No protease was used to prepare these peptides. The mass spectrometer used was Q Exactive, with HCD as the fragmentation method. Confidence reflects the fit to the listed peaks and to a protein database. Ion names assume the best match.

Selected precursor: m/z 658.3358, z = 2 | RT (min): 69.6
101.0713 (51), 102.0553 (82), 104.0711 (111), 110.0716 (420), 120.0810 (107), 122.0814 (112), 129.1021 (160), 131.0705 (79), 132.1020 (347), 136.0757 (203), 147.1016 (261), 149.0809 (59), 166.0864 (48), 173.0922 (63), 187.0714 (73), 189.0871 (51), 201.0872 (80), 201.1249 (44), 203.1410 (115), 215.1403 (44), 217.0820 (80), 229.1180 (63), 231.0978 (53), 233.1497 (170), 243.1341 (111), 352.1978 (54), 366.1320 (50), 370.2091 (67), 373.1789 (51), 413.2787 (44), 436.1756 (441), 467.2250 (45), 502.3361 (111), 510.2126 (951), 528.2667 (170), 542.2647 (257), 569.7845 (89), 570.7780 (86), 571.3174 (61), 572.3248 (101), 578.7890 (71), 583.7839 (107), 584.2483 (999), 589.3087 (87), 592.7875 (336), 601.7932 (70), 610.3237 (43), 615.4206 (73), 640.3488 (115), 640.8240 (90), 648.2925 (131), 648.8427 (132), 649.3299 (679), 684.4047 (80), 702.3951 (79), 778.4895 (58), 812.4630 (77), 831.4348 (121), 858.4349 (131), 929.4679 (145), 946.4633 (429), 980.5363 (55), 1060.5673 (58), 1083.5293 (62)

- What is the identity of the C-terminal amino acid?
  Leucine or isoleucine [L/I].

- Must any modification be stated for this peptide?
  No, nothing to report.

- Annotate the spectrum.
  immonium E = 102.0553 | immonium H = 110.0716 | immonium F = 120.0810 | y1 = 132.1020 | y2-H2O = 215.1403 | y2 = 233.1497 | y3-H2O = 352.1978 | y3 = 370.2091 | y4-H2O = 467.2250 | b9 2+ = 542.2647 | b10-H2O 2+ = 583.7839 | b5 = 589.3087 | b10 2+ = 592.7875 | parent-H2O 2+ = 649.3299 | b6 = 702.3951 | b7 = 831.4348 | b8 = 946.4633 | b9 = 1083.5293

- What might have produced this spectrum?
  RDFAVLEDHTL (prob. 0.99)